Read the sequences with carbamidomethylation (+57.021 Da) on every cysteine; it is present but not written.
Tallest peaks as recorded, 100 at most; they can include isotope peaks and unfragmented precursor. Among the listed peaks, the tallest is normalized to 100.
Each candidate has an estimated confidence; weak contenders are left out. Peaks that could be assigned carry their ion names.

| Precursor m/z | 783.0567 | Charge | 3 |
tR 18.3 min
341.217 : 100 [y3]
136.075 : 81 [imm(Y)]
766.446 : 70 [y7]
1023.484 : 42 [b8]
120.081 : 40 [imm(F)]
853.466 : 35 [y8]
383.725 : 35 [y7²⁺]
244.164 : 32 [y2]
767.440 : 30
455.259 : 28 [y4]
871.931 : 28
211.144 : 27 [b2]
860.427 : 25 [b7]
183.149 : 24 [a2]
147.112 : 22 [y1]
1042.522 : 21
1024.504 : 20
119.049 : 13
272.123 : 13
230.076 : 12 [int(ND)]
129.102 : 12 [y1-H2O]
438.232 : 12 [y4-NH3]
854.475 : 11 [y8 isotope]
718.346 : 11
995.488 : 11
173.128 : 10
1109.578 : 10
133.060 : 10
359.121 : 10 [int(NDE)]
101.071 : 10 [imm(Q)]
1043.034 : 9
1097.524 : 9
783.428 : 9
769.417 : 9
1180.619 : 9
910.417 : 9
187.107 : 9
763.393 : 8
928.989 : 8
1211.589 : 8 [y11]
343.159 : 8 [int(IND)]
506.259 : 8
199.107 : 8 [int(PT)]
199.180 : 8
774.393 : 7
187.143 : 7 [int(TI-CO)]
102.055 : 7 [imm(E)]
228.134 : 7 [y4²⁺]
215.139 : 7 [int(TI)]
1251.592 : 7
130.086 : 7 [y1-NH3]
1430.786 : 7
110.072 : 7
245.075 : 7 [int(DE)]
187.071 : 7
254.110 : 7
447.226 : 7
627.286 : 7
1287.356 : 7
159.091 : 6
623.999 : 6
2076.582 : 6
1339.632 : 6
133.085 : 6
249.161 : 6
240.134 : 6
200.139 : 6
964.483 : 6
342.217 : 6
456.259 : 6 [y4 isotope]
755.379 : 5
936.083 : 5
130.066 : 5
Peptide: IPLFQTCYINDESPTINPPK
Certainty: 99%
Could also be: nothing close
Modified residues: only the fixed ones; Mass error: -3.5 ppm; Explained intensity: 63%; Bonds covered: 10 of 19; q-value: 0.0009; Protein match: DOCK family protein (zizB, Q54CA8); Organism: Dictyostelium discoideum; Measured neutral mass: 2346.148 Da; Residues the ladder does not order: I1-P2, L3-C7, N10-E12, P14-I16

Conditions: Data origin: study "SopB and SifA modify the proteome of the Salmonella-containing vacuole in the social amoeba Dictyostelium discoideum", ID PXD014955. The study's record names Dictyostelium discoideum and Salmonella enterica subsp. enterica serovar Typhimurium str. 14028S. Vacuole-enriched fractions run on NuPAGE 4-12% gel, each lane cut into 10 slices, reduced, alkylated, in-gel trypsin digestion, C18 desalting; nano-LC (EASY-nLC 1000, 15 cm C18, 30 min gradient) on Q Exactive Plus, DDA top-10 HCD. Experimental condition: fraction: gel slice 2. Enzyme: trypsin. MS/MS fragmentation: HCD.